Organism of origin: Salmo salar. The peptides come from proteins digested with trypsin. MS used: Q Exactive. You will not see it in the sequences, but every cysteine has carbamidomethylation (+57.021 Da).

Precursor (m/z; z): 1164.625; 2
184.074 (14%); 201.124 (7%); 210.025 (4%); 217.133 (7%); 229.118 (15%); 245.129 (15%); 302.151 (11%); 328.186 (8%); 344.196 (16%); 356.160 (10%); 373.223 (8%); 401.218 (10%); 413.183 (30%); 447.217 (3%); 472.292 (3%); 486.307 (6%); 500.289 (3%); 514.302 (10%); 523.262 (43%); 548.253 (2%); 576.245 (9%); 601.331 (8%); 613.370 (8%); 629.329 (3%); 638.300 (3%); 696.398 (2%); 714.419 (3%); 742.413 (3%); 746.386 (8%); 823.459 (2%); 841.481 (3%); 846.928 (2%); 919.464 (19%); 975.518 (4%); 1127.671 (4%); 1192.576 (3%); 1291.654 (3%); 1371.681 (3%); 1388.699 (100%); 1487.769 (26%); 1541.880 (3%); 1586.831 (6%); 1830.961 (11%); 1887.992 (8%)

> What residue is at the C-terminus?
R, arginine.

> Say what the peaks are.
523.262,y5
919.464,y9
1192.576,y11 +CL
1291.654,y12 +V
1388.699,y13 +P
1487.769,y14 +V
1586.831,y15 +V
1830.961,y17 +PF
1887.992,y18 +G
229.118,b2 +EV
328.186,b3 +V
742.413,b7
841.481,b8 +V
1371.681,y13-NH3
201.124,a2
714.419,a7
217.133,int(PF-CO)
245.129,int(PF)
302.151,int(GPF)
344.196,int(PFV)
401.218,int(GPFV)

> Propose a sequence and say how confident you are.
EVVLGPFVVPVCLPALDGSFGR
Chance of being right: 0.98

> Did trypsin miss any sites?
Zero.

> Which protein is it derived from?
Coagulation factor VII (LOC106574661, A0A1S3MTM9), residues 299 to 320 (other genes whose proteins hold it: 1).